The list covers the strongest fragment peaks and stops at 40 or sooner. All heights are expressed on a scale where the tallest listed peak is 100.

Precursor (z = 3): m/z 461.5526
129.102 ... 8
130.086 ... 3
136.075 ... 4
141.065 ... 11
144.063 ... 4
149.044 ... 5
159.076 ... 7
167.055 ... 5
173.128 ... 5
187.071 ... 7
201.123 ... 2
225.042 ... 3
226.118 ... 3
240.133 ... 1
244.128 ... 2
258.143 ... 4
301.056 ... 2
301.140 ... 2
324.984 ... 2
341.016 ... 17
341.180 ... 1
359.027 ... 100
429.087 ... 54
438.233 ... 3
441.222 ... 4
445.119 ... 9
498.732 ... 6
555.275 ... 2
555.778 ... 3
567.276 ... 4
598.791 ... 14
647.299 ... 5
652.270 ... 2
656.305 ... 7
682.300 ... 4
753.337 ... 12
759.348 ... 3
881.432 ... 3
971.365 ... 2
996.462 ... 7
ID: ADSLDKADEYQK, confident, 99%
Modifications: none; Mass error: -0.1 ppm; Intensity explained: 31%; Bonds covered: 9 of 11; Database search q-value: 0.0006; Order not fixed by the main ion series: Y10-K12
Peak annotations: y10^2 (598.791); y6 (753.337); y1-H2O (129.102); a2 (159.076); b2 (187.071); y8 (996.462); y11^2 (656.305); y8^2 (498.732); y11-H2O^2 (647.299); y2-NH3 (258.143); y4 (567.276); imm(Y) (136.075); y5 (682.300); y7^2 (441.222); y1-NH3 (130.086); y3 (438.233); y7 (881.432); y9^2 isotope (555.778); y9^2 (555.275)

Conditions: Sample origin: Spironucleus salmonicida. Protease for the digest: trypsin. Acquired on Orbitrap Fusion Lumos.